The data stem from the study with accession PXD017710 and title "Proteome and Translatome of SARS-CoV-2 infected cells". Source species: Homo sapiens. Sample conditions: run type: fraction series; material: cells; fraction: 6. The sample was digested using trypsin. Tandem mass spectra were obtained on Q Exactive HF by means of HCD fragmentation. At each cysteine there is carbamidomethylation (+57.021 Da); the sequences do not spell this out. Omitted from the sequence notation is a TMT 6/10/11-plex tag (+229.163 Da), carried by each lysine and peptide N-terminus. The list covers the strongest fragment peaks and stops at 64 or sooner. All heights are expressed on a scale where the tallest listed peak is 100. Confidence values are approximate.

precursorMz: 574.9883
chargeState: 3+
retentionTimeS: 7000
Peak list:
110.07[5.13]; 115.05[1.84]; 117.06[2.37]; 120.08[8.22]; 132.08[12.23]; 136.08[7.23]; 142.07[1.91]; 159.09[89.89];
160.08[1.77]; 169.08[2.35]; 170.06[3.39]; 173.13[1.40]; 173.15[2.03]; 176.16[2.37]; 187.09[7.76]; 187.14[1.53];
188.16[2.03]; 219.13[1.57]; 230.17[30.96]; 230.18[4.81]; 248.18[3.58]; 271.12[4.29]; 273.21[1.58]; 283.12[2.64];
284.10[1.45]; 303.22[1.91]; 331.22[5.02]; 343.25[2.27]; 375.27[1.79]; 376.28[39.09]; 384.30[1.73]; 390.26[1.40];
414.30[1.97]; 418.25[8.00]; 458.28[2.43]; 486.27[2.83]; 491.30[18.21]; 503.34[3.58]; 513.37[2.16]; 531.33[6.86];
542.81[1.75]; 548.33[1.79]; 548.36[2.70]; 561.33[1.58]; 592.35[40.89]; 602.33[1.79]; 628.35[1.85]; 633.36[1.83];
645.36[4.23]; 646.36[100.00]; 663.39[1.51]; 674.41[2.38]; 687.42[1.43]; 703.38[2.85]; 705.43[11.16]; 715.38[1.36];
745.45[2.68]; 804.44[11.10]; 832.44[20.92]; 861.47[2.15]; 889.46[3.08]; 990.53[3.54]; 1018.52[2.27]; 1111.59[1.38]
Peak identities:
159.09 imm. W
230.17 whole tag
303.22 a(1)
331.22 b(1)
376.28 y(1)
390.26 a(2)
418.25 b(2)
491.30 y(2)
503.34 a(3)
531.33 b(3)
592.35 y(3)
628.35 b(4)-H2O
646.36 b(4)
687.42 y(4)-H2O
705.43 y(4)
804.44 a(5)
832.44 b(5)
990.53 a(6)
1018.52 b(6)
Call: TSLDWWITDK
Probability correct: 99%
PTMs: only the fixed ones; Formula: C75[13C]8H125N15[15N]2O22; Calculated monoisotopic mass: 1721.9394 Da; Share of listed intensity explained: 75%; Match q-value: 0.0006; From protein: Lysosome membrane protein 2 (SCARB2, Q14108); Protein positions: 235-244; Organism: Homo sapiens; Precursor neutral mass: 1721.943 Da; Order not shown by the fragments: none